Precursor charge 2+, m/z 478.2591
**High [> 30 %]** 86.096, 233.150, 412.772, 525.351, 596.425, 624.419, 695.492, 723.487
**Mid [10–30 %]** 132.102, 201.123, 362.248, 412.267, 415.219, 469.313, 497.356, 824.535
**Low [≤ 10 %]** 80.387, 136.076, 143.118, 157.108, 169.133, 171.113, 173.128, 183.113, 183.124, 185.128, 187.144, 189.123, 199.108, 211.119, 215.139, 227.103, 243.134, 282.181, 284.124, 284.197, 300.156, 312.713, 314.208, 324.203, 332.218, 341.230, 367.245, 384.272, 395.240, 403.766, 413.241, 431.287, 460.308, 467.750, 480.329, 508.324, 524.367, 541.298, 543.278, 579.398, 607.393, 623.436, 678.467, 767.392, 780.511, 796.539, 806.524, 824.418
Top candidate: GLLEGAPEGI
Confidence in the match: 99%
Close rivals: n/a
Chemical formula: C42H70N10O15
Precursor mass error: +1.5 ppm
Matched intensity: 15%
Cleavages seen: 6 of 9
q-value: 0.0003
Protein match: Alpha-protein kinase 1 (ALPK1, Q96QP1)
Position in protein: 689-698
Annotation:
86.096,imm L/I
132.102,y1
143.118,a2
171.113,b2
189.123,y2
284.197,b3
300.156,y3-H2O
413.241,b4
415.219,y4
541.298,b6
543.278,y6
767.392,b8
824.418,b9
Likely co-fragmented peptide: RALALVVTL [z=2] - y2 233.150, y3 332.218, b3 341.230, b4 412.267, y4 431.287, b5 525.351, b6 624.419, b7 723.487, b8 824.535

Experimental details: Source organism: Homo sapiens. The sample: run type: fraction series; strain: SK-N-MC expressing HLA-A*02:01; material: cells; health: Ewing sarcoma; treatment: interferon gamma; dose: 100 IU/mL; time: 24 h; extract: HLA class I peptides (bb7.2 immunoprecipitation); fraction: 2. Undigested sample; no protease applied. Recorded with HCD fragmentation (instrument: Orbitrap Fusion).